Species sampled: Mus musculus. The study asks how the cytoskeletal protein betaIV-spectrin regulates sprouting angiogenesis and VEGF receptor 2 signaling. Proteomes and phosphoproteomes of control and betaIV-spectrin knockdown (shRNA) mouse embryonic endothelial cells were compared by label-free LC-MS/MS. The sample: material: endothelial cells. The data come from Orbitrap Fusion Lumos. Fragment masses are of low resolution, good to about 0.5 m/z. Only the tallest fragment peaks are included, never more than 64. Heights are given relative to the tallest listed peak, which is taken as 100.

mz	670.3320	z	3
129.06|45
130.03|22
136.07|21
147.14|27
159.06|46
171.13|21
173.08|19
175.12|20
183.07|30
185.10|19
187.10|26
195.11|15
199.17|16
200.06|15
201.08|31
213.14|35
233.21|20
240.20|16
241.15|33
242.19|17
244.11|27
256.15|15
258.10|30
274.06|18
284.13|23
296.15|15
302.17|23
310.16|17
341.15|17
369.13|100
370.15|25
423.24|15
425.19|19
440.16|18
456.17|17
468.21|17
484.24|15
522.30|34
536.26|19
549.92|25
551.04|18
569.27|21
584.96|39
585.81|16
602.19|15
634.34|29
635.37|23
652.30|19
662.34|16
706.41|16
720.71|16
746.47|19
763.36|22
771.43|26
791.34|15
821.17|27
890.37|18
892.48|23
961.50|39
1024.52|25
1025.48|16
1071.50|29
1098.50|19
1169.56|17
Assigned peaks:
- 147.14: y1
- 662.34: y5
- 791.34: y6
- 890.37: y7
- 961.50: y8
- 1098.50: y9
- 549.92: y9^2
- 1169.56: y10
- 771.43: y14^2
- 821.17: y15^2
- 241.15: b2
- 369.13: b3
- 468.21: b4
- 569.27: b5
- 456.17: b9^2
- 129.06: y1-H2O
- 652.30: b6-H2O
- 213.14: a2
- 341.15: a3
- 370.15: b3 isotope
Best candidate: (-17.03)-QEQVTTAVAHAVEQQMQK
Match probability: 99%
Not ruled out: -
Modified residues: cyclisation to pyroglutamate on the N-terminus
Elemental formula: C84H137N25O30S
Precursor error: +2.9 ppm
Protein: Calcium homeostasis endoplasmic reticulum protein (Cherp, Q8CGZ0)
Protein positions: 128-145